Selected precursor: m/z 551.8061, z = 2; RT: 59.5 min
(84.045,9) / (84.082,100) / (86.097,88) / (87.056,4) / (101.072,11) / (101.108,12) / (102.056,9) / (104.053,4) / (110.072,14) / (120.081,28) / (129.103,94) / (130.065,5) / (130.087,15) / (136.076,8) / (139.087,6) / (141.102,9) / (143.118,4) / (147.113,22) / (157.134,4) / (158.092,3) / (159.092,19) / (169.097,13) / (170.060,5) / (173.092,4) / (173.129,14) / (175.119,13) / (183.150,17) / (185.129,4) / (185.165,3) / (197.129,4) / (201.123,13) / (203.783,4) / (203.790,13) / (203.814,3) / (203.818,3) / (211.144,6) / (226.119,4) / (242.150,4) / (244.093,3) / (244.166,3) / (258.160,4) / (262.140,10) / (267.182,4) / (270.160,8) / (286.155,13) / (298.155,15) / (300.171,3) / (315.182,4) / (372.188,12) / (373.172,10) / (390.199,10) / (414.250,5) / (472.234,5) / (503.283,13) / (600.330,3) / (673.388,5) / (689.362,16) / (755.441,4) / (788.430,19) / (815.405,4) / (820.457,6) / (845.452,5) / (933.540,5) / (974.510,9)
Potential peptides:
1. KWVWIQDK: 99%
Molecular formula: C54H79N13O12
Calculated monoisotopic mass: 1101.5971 Da
Mass error: +0.5 ppm
Share of listed intensity explained: 63%
Cleavages seen: 7 of 7
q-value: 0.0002
Residues the ladder does not order: none
Assignments:
* 84.045 = immonium Q-NH3
* 84.082 = immonium K-NH3
* 86.097 = immonium L/I
* 101.072 = immonium Q
* 101.108 = a1
* 129.103 = y1-H2O
* 130.087 = y1-NH3
* 147.113 = y1
* 159.092 = immonium W
* 262.140 = y2
* 298.155 = b2-NH3
* 315.182 = b2
* 372.188 = y3-H2O
* 373.172 = y3-NH3
* 390.199 = y3
* 414.250 = b3
* 472.234 = int. WVW
* 503.283 = y4
* 600.330 = b4
* 689.362 = y5
* 788.430 = y6
* 974.510 = y7

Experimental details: Peptides were produced with trypsin as the protease. The instrument was Q Exactive.